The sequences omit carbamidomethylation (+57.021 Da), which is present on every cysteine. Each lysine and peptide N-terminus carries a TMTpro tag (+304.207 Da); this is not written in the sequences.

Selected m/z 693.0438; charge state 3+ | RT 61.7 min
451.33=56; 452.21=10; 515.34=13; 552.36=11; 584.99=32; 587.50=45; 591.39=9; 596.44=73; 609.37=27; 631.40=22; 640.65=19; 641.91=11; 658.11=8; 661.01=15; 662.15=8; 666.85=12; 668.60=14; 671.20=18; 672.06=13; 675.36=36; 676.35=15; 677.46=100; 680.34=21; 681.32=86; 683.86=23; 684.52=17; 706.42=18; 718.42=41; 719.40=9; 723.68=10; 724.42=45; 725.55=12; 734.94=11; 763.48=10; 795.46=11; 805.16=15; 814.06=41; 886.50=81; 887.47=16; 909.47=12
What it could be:
* PASASPAPNANADGTK (confidence 0.99)
Modifications: only the fixed ones; Molecular formula: C76[13C]14H147N21[15N]4O30; Calculated mass: 2076.1097 Da; Precursor mass error: -0.1 ppm; Protein: BCL-6 corepressor (BCOR, Q6W2J9); Position in protein: 567-582; Order not shown by the fragments: P1-A4, P6-A7, P8-A10
Fragment matches: y1 at 451.33; y1 iso1 at 452.21; y2 at 552.36; b10^2 at 584.99; y3-18 at 591.39; y9^2 at 596.44; y3 at 609.37; b4 at 631.40; b11^2 at 641.91; b12^2 at 677.46; y11^2 at 680.34; y4-18 at 706.42; b5 at 718.42; b5 iso1 at 719.40; y4 at 724.42; y4 iso1 at 725.55; b13^2 at 734.94; b14^2 at 763.48; y5 at 795.46; b15^2 at 814.06; b7 at 886.50; b7 iso1 at 887.47; y6 at 909.47

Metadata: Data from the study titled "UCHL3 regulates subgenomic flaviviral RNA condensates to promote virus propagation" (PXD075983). Sample origin: Homo sapiens. The sample: strain: HEK293; material: streptavidin pulldown of cell lysate; extract: biotinylated proteins (BASU proximity labelling, streptavidin enrichment); mixed conditions: ZIKV sfRNA-BoxB or control RNA motif, Zika virus or mock infection. Cleavage enzyme: trypsin. Fragment spectra were generated by CID and measured on Q Exactive HF. Low-resolution MS/MS; allow 0.5 m/z on fragment masses.